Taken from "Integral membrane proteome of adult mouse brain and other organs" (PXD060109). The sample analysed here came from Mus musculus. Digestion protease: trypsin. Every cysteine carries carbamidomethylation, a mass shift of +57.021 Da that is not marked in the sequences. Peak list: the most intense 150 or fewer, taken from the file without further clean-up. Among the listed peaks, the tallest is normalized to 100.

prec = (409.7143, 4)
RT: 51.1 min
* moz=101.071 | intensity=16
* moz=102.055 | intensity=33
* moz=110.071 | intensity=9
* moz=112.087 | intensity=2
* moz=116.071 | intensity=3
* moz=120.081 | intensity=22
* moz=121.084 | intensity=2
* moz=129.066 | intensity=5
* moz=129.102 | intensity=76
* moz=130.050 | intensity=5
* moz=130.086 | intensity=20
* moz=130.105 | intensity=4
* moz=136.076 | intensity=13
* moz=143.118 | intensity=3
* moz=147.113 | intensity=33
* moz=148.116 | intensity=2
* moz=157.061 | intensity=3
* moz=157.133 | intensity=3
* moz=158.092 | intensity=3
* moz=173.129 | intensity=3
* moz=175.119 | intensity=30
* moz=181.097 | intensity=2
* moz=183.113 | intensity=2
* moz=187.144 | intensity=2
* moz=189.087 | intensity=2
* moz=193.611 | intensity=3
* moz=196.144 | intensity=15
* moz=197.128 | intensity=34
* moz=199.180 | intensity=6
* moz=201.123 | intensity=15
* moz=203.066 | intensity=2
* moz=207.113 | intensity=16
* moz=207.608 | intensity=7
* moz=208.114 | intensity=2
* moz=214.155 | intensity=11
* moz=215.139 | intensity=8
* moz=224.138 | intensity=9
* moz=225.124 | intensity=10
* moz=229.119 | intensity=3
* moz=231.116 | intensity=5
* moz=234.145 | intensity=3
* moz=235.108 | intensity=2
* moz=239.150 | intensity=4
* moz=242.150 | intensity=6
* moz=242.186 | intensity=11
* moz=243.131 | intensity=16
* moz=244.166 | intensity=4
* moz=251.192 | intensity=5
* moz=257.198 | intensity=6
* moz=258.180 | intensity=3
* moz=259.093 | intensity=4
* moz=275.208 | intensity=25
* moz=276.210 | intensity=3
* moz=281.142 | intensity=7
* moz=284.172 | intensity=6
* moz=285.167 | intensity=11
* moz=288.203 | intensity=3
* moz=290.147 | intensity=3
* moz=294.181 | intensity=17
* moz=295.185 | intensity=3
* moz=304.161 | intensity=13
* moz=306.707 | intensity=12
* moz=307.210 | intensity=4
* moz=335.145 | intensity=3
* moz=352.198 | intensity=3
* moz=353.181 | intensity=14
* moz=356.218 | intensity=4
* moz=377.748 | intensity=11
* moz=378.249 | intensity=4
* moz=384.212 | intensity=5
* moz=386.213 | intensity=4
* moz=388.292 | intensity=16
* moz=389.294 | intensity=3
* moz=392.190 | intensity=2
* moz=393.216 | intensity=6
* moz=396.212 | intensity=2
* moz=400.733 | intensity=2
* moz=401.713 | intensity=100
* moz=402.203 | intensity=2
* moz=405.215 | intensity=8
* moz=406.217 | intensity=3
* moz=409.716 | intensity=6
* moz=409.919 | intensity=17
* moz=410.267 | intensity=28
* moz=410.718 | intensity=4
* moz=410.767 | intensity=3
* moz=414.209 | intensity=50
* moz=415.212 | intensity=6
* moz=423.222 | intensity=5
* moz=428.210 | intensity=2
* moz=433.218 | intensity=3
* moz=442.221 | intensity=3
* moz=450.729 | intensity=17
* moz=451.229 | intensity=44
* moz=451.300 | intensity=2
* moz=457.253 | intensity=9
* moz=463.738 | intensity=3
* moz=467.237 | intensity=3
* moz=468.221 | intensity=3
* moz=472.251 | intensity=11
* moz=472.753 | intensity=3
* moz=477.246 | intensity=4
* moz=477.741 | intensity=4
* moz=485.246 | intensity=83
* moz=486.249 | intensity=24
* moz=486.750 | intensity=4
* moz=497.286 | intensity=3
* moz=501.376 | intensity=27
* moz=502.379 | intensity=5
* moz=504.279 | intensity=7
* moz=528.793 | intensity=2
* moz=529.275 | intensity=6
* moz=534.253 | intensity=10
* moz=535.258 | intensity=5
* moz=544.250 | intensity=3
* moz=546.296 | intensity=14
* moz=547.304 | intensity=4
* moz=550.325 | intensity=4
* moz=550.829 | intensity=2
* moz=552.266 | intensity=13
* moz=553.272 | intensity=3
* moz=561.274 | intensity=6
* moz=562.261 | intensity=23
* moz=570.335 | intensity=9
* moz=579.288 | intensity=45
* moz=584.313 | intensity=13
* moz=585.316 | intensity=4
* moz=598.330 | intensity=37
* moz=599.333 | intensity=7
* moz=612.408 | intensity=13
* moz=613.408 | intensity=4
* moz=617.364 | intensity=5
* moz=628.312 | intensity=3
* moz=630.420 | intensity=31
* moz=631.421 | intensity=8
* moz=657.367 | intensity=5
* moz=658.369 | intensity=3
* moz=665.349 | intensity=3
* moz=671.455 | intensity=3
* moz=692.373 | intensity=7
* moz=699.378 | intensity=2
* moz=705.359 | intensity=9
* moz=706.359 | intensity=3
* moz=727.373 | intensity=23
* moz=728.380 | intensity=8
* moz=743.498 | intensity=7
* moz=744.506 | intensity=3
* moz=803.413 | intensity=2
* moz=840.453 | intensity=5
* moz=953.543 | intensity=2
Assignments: 147.113 y1 +K, 294.181 y2 +F, 423.222 y3 +E, 552.266 y4 +E, 665.349 y5 +L, 472.251 b4, 529.275 b5 +G, 657.367 b6 +K, 393.216 b7^2 +Q, 450.729 b8^2 +D, 405.215 b11^3 +ALE, 129.102 y1-H2O, 130.086 y1-NH3, 534.253 y4-H2O, 239.150 b2-NH3, 120.081 b2-NH3^2, 384.212 b7-H2O^2, 442.221 b8-NH3^2, 477.246 b9-H2O^2, 477.741 b9-NH3^2, 409.716 p^4, 101.071 immonium Q, 102.055 immonium E, 112.087 immonium R-NH3, 130.105 y1-H2O M+1, 148.116 y1 M+1, 295.185 y2 M+1, 535.258 y4-H2O M+1, 553.272 y4 M+1, 658.369 b6 M+1
Potential peptides: {"VRSEGKQDALEEFK": "highly likely"}
PTMs: none
Precursor mass error: +1.0 ppm
Intensity explained: 23%
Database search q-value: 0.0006
From protein: Phospholipid-transporting ATPase ABCA3 (Abca3, Q8R420)
Location: 1615-1628
Probably co-isolated: RQEALELIKK/3 at m/z 409.92, with 275.208 y2, 285.167 b2, 388.292 y3, 414.209 b3, 485.246 b4, 501.376 y4, 598.330 b5, 630.420 y5, 727.373 b6, 743.498 y6, 840.453 b7, 953.543 b8